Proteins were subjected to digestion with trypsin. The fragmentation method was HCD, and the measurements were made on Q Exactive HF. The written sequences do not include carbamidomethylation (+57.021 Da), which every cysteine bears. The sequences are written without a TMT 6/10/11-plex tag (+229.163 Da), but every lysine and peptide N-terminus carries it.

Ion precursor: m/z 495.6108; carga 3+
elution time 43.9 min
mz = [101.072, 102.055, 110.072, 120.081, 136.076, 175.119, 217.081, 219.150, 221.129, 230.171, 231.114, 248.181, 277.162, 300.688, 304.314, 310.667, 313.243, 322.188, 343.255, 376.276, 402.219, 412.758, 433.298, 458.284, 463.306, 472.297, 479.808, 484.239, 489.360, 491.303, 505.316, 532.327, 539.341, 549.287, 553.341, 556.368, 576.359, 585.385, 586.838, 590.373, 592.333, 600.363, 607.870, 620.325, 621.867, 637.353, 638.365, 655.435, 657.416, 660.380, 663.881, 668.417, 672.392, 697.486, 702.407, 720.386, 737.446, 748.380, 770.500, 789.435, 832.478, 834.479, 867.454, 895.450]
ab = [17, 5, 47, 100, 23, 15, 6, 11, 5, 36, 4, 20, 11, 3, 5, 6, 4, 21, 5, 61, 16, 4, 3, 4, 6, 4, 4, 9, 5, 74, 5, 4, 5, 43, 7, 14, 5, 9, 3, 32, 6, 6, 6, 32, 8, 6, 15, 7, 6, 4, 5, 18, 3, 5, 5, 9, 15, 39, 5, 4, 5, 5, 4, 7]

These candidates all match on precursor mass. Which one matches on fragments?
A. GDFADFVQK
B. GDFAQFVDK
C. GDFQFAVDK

Answer: B
Tally of matched b and y ions: 4 for A, 9 for B and 6 for C.

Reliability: 0.99
Fragment annotation:
- Imm-Q, 101.07
- Imm-F, 120.08
- intact tag, 230.17
- y1, 376.28
- b2, 402.22
- y2, 491.30
- b3, 549.29
- y3, 590.37
- a4, 592.33
- b4, 620.33
- a5, 720.39
- y4, 737.45
- b5, 748.38
- a6, 867.45
- b6, 895.45